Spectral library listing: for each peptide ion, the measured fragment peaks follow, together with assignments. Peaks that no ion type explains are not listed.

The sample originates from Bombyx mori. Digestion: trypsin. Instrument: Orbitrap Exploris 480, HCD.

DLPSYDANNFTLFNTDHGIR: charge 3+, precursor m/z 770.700
peak 175.120 84 (y_1+)
peak 201.124 100 (a_2+)
peak 229.119 26 (b_2+)
peak 288.204 17 (y_2+)
peak 326.172 20 (b_3+)
peak 482.286 39 (y_4+)
peak 698.366 19 (y_6+)
peak 812.401 34 (y_7+)
peak 959.478 61 (y_8+)
peak 1072.544 37 (y_9+)
peak 1173.610 33 (y_10+)
peak 1320.673 15 (y_11+)
Estimated confidence: firm

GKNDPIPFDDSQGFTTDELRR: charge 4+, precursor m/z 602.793
peak 169.097 23 (b_2-NH3+)
peak 175.119 66 (y_1+)
peak 186.124 19 (b_2+)
peak 360.159 22 (int(PFD))
peak 415.195 45 (b_4+)
peak 512.247 37 (b_5+)
peak 547.786 30 (y_9++)
peak 573.353 21 (y_4+)
peak 595.282 24 (y_15+++)
peak 625.332 45 (b_6+)
peak 712.845 53 (y_12++)
peak 770.358 72 (y_13++)
peak 843.892 76 (y_14++)
peak 852.429 23 (b_8-NH3+)
peak 892.419 100 (y_15++)
Estimated confidence: firm